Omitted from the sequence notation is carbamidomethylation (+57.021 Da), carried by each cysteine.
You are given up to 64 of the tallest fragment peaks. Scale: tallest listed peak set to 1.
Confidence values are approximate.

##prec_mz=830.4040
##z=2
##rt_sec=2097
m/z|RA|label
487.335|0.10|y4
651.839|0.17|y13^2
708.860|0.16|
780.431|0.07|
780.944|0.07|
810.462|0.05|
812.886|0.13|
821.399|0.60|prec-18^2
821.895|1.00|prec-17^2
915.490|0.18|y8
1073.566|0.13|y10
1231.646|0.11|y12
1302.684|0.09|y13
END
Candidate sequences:
#1 QNDAGTSAGQQDIARK, 90%
Modified residues: none
Intensity explained: 83%
Backbone bonds with an ion: 5 of 15
Order not fixed by the main ion series: Q1-D3, G5-T6, S7-A8, G9-D12, I13-K16

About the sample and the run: The sample was sourced from Pseudomonas putida KT2440. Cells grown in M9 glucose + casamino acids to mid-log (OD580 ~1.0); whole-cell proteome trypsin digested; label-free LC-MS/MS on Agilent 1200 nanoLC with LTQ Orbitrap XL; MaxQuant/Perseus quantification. Sample details: strain: PaW85 (KT2440 isogenic); material: whole cells; genotype: wild type; medium: M9 glucose + casamino acids; time: mid-log phase. Enzyme: trypsin. Which instrument? LTQ Orbitrap XL.